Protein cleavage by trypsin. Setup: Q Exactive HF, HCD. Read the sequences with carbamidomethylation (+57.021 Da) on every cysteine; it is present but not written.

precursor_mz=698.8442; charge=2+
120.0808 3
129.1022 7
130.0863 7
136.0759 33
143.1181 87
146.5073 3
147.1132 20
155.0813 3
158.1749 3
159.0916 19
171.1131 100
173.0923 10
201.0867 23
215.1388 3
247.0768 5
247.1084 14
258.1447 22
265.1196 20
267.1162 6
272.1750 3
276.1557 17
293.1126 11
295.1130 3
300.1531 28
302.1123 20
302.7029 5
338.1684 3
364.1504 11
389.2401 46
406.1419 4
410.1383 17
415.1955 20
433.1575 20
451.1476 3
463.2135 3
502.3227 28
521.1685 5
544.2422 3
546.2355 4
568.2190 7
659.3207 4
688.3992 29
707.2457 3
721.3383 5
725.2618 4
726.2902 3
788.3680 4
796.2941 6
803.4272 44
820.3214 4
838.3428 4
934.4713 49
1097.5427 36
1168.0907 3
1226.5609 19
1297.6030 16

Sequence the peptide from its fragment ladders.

In neutral form, the 2+ precursor at m/z 698.8442 has a mass of 1395.674 Da.

From the C-terminus, the y series, with water plus one proton (19.018) as its origin:
y1 147.1132: +128.0954 = K
y2 276.1557: +129.0425 = E
y3 389.2401: +113.0844 = L/I
y4 502.3227: +113.0826 = L/I
y5 688.3992: +186.0765 = W
y6 803.4272: +115.0280 = D
y7 934.4713: +131.0441 = M
y8 1097.5427: +163.0714 = Y
y10 1297.6030: +200.0603 = a gap that may be A + E (this step gives no order)
Intact peptide (MH+) less the final y ion: 99.08 = V

b series (read from the N-terminus; start 1.007, a proton):
b2 171.1131: +170.1058 = a gap that may be A + V, or G + L/I (this step gives no order)
b3 300.1531: +129.0400 = E
b4 463.2135: +163.0604 = Y

Between the cleavages of b 171.1131 and y 1297.6030, by the precursor mass: 71.03 = A

We match the spectrum to VAEYMDWILEK, calculated mass 1395.674 Da. Caveat: nothing in these steps tells L from I.

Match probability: 99%
Ions assigned: {"b2": 171.1131, "a2": 143.1181, "y7": 934.4713, "y3": 389.2401, "y6": 803.4272, "y8": 1097.5427, "Imm-Y": 136.0759, "y5": 688.3992, "y4": 502.3227, "b3": 300.1531, "internal-AE": 201.0867, "y2-H2O": 258.1447, "y1": 147.1132, "internal-DW": 302.1123, "internal-EY-CO": 265.1196, "internal-DWI": 415.1955, "Imm-W": 159.0916, "y9": 1226.5609, "y2": 276.1557, "internal-YMD": 410.1383, "y10": 1297.6030, "internal-AEY": 364.1504, "internal-EY": 293.1126, "internal-AE-CO": 173.0923, "y1-NH3": 130.0863, "y1-H2O": 129.1022, "internal-YM-CO": 267.1162, "internal-MD": 247.0768, "internal-MDWI": 546.2355, "internal-YM": 295.1130, "b4": 463.2135}